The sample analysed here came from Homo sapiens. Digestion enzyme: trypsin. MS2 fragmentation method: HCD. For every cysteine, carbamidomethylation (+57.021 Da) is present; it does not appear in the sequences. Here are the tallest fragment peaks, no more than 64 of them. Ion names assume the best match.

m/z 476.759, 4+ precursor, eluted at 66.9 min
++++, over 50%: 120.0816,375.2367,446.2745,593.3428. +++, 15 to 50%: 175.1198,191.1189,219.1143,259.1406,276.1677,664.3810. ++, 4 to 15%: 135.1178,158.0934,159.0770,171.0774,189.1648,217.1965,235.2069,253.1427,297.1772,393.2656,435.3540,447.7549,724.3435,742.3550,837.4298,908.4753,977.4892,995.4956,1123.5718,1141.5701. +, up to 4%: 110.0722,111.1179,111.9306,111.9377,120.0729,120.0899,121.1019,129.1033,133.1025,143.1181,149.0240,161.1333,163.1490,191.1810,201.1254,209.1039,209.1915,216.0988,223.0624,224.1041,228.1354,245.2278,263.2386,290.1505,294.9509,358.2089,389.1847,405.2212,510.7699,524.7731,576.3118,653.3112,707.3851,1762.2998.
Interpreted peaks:
110.0722,imm(H)
120.0816,imm(F)
158.0934,y1-NH3
159.0770,internal SA
175.1198,y1
191.1189,internal AF-CO
201.1254,internal VT
209.1039,internal HA
216.0988,internal SAG
219.1143,internal AF
228.1354,internal AGV
259.1406,y2-NH3
276.1677,y2
290.1505,internal AFA
297.1772,y5^2+
358.2089,y3-NH3
375.2367,y3
446.2745,y4
576.3118,y5-NH3
593.3428,y5
653.3112,b6-H2O
664.3810,y6
724.3435,b7-H2O
742.3550,b7
837.4298,b8-H2O
908.4753,b9-H2O
995.4956,b10-H2O
1141.5701,b12
Best candidate: ESAFVHAIASAGVAFAVTR [fairly confident, 90%]
Mods: none
Chemical formula: C86H134N24O25
Matched intensity: 79%
Bonds covered: 8 of 18
Precursor neutral mass: 1903.007 Da
Stretches of unproven order: E1-A7, I8-G12